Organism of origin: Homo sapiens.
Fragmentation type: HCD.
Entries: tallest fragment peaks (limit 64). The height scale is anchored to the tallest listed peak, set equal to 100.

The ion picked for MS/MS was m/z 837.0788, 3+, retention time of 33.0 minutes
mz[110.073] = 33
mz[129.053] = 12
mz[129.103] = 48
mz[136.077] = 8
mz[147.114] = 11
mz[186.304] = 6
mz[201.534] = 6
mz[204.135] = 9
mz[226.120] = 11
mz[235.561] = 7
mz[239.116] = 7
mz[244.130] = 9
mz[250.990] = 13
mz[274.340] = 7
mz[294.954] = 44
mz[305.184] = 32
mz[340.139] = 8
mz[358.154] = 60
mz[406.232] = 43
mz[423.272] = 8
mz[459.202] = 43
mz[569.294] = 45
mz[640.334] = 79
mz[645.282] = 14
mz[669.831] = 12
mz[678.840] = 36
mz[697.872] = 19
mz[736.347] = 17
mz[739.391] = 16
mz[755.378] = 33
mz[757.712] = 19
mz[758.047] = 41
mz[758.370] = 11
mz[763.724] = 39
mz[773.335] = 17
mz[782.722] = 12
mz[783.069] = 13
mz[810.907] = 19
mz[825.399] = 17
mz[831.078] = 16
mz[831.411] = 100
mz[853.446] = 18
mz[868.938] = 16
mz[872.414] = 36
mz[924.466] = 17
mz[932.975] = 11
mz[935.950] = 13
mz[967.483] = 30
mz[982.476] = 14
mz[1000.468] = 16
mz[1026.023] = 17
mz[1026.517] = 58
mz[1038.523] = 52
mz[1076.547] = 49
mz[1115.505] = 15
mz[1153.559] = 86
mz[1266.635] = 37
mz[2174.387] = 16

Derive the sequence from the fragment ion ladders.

Precursor m/z 837.0788, charge 3+, neutral mass 2508.215 Da.

y-ion ladder, read starting at the C-terminus, from H2O plus a proton (19.018):
y1 147.114: +128.096 = K
y2 204.135: +57.021 = G
y3 305.184: +101.049 = T
y4 406.232: +101.048 = T
y5 569.294: +163.062 = Y
y6 640.334: +71.040 = A
y7 739.391: +99.057 = V
y8 853.446: +114.055 = N
y9 967.483: +114.037 = N
y10 1038.523: +71.040 = A
y11 1153.559: +115.036 = D
y12 1266.635: +113.076 = L/I
Step from the last y ion to MH+: 1242.59 = a gap that this step does not resolve

Stepping through the b ions from the N-terminus, beginning from a proton (1.007):
b? 358.154: +357.147 = a gap that this step does not resolve
b? 459.202: +101.048 = T
b? 645.282: +186.080 = W
b? 773.335: +128.053 = Q
b? 872.414: +99.079 = V
b? 1000.468: +128.054 = Q
b? 1115.505: +115.037 = D

From b 1115.505, y 1266.635 and the neutral mass: 128.09 = K

Sequence with mass gaps: <gap 357.147>TWQVQDKLDANNVAYTTGK. Any L could be I.

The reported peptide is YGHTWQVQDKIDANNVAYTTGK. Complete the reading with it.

YGH accounts for the 357.147 gap (calc. 357.144).
The peptide's calculated mass is 2508.203 Da.

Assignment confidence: almost certain, 99%
Fragment matches:
110.07  immonium H
129.10  y1-H2O+
136.08  immonium Y
147.11  y1+
204.14  y2+
239.12  int HT
244.13  int DK
305.18  y3+
340.14  b3-H2O+
358.15  b3+
406.23  y4+
459.20  b4+
569.29  y5+
640.33  y6+
645.28  b5+
669.83  b11-H2O++
678.84  b11++
697.87  y13++
736.35  b12++
739.39  y7+
755.38  y14++
773.34  b6+
782.72  y21+++
810.91  y15-NH3++
831.08  p-H2O+++
831.41  p-NH3+++
853.45  y8+
868.94  y16++
872.41  b7+
924.47  y17-NH3++
932.98  y17++
967.48  y9+
982.48  b8-H2O+
1000.47  b8+
1026.02  y18++
1038.52  y10+
1076.55  y19++
1115.51  b9+
1153.56  y11+
1266.64  y12+